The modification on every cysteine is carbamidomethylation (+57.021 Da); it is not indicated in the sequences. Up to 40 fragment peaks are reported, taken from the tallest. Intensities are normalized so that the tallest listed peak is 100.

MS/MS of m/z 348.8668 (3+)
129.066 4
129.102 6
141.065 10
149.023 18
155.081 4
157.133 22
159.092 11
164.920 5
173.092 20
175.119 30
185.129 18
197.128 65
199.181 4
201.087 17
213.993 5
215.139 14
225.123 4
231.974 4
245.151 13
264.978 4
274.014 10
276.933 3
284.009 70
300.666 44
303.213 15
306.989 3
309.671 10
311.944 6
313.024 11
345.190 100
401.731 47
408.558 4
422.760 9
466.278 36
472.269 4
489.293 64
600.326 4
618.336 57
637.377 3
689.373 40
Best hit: ELLAEWKR, 0.99
Calculated mass: 1043.5764 Da
From protein: DNA polymerase iota (POLI, Q9UNA4)
Location: 723-730
Precursor neutral mass: 1043.579 Da
Stretches of unproven order: E1-L2
Fragment matches:
129.066 4 unassigned
129.102 6 unassigned
141.065 10 unassigned
149.023 18 unassigned
155.081 4 unassigned
157.133 22 int LA-28
159.092 11 W immonium
164.920 5 unassigned
173.092 20 int AE-28
175.119 30 y1
185.129 18 int LA
197.128 65 unassigned
199.181 4 unassigned
201.087 17 int AE
213.993 5 unassigned
215.139 14 a2
225.123 4 b2-18
231.974 4 unassigned
245.151 13 y3(2+)
264.978 4 unassigned
274.014 10 unassigned
276.933 3 unassigned
284.009 70 unassigned
300.666 44 y4-18(2+)
303.213 15 y2
306.989 3 unassigned
309.671 10 y4(2+)
311.944 6 unassigned
313.024 11 unassigned
345.190 100 y5(2+)
401.731 47 y6(2+)
408.558 4 unassigned
422.760 9 unassigned
466.278 36 unassigned
472.269 4 y3-17
489.293 64 y3
600.326 4 y4-18
618.336 57 y4
637.377 3 unassigned
689.373 40 y5

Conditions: Biological source: Homo sapiens. The peptides come from proteins digested with trypsin. Fragmented using HCD.